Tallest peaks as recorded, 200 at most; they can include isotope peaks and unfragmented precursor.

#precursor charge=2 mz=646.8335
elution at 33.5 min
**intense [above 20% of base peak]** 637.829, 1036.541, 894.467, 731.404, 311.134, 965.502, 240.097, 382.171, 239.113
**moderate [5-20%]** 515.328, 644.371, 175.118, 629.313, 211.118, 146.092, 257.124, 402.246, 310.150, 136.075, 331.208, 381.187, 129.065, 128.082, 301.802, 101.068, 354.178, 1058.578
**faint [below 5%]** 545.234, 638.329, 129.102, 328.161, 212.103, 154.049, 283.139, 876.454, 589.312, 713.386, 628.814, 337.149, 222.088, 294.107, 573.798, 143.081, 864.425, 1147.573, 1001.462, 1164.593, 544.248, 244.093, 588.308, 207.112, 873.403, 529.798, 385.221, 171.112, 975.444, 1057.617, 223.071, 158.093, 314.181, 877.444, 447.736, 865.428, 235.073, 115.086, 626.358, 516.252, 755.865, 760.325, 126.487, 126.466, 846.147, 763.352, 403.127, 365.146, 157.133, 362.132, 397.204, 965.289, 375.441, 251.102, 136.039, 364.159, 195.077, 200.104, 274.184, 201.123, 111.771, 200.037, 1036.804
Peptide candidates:
1. QQAAYSELAGVR (prob. 99%)
Modified residues: none
Chemical formula: C55H89N17O19
Calculated monoisotopic mass: 1291.6521 Da
Mass error: +0.3 ppm
Intensity explained: 84%
Bonds covered: 11 of 11
Protein match: Hydantoinase (SMACR_01476, A0A8S8ZRW5)
Location: 327-338
Protein's organism: Sordaria macrospora
Measured neutral mass: 1291.652 Da
Order not shown by the fragments: none
Identified fragments: 115.086 internal AA-CO; 129.065 internal AG; 136.075 imm. Y; 143.081 internal AA; 158.093 y1-NH3; 175.118 y1; 200.104 internal QA; 239.113 b2-H2O; 240.097 b2-NH3; 251.102 internal YS; 257.124 b2; 274.184 y2; 310.150 b3-H2O; 311.134 b3-NH3; 314.181 y3-NH3; 328.161 b3; 331.208 y3; 381.187 b4-H2O; 382.171 b4-NH3; 385.221 y4-NH3; 402.246 y4; 447.736 y8^2; 515.328 y5; 544.248 b5-H2O; 545.234 b5-NH3; 573.798 y11-H2O^2; 626.358 y6-H2O; 637.829 prec-H2O^2; 638.329 prec-H2O^2+i; 644.371 y6; 713.386 y7-H2O; 731.404 y7; 760.325 b7-H2O; 873.403 b8-H2O; 876.454 y8-H2O; 877.444 y8-NH3; 894.467 y8; 965.502 y9; 1001.462 b10-H2O; 1036.541 y10; 1147.573 y11-NH3; 1164.593 y11

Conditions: The sample was obtained from Sordaria macrospora. Digestion protease: trypsin.